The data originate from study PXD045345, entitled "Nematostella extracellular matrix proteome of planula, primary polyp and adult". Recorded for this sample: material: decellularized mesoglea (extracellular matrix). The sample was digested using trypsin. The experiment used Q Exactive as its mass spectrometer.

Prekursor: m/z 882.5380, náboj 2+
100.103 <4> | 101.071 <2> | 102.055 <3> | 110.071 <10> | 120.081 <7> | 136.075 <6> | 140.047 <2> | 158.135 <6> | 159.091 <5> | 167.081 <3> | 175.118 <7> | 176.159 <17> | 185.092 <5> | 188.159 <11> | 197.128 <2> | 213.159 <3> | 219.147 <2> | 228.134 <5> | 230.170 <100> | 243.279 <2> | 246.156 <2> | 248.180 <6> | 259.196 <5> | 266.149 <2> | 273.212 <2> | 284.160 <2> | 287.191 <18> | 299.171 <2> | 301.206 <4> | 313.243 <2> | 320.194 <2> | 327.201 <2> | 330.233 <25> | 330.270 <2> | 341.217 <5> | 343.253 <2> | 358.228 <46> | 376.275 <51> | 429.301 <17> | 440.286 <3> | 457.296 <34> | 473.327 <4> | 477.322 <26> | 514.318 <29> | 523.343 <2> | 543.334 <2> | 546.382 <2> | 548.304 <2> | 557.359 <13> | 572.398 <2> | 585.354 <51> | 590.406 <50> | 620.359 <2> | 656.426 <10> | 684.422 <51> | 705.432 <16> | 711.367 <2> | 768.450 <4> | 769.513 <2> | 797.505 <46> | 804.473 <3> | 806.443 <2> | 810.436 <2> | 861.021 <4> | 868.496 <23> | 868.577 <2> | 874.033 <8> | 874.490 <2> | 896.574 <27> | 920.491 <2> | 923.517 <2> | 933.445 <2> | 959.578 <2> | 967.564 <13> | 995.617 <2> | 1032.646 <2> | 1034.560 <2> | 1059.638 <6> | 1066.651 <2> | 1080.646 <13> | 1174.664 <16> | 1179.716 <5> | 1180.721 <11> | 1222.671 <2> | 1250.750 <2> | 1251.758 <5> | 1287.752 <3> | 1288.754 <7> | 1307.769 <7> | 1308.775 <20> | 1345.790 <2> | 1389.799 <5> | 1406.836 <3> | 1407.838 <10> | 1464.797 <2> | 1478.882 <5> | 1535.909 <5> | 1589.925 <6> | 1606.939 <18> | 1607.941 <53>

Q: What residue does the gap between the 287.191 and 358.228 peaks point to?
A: For a gap of 71.037, the match is alanine (A), with residue mass 71.037.

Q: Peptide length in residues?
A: Residue count: 13.

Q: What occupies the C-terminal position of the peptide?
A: Lysine, i.e. K.

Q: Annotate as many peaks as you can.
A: 376.275 is y1, 477.322 is y2, 590.406 is y3, 705.432 is y4, 868.496 is y5, 967.564 is y6, 1080.646 is y7, 1179.716 is y8, 1250.750 is y9, 1307.769 is y10, 1406.836 is y11, 287.191 is b1, 358.228 is b2, 457.296 is b3, 514.318 is b4, 585.354 is b5, 684.422 is b6, 797.505 is b7, 896.574 is b8, 1059.638 is b9, 1174.664 is b10, 1287.752 is b11, 572.398 is y3-H2O, 259.196 is a1, 330.233 is a2, 429.301 is a3, 557.359 is a5, 656.426 is a6, 769.513 is a7, 868.577 is a8, 213.159 is internal VL, 228.134 is internal AVG, 299.171 is internal AVGA, 327.201 is internal VGAV, 341.217 is internal GAVL, 136.075 is imm Y, 230.170 is intact tag

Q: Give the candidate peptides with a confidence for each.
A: (tmt)-GAVGAVLVYDLTK(tmt)
Estimated probability: 99%

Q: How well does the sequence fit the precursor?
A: The deviation from the calculated m/z of 882.5372 is +0.9 ppm.

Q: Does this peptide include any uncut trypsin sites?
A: No missed cleavages.

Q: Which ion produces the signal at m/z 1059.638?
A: What appears at m/z 1059.638 is b9, namely the first 9 residues (GAVGAVLVY), charge 1+.

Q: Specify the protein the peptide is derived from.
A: Ras-related protein Rab-25 (NEMVEDRAFT_v1g174073, A7ST94), residues 84 to 96.